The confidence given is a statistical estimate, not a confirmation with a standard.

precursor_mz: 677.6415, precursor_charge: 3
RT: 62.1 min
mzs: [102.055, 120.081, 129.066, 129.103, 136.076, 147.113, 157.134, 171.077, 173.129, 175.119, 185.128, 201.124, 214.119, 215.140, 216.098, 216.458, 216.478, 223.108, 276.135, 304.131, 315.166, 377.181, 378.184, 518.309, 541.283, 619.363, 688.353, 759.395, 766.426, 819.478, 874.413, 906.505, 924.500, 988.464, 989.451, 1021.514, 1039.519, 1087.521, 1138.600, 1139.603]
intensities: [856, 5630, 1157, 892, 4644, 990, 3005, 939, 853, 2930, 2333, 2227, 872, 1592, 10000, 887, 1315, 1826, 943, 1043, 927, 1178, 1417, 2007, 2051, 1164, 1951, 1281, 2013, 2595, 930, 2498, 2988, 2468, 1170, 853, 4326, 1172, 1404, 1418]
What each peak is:
y1 +R	175.12
y5	541.28
y6 +F	688.35
y7 +A	759.40
y8 +D	874.41
y9 +N	988.46
y10 +V	1087.52
b2 +LA	185.13
a2	157.13
internal AFG	276.14
internal YVN	377.18
imm F	120.08
imm Y	136.08
Hits:
* LASYADC[Carbamidomethyl]YVNDAFGTAHR (highly likely, 90%)
Chemical formula: C88H127N25O29S
Monoisotopic mass: 2029.8952 Da
Mass error: +3.7 ppm
Cleavages seen: 8 of 17

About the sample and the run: Protease for the digest: trypsin. Tandem mass spectra were obtained by HCD.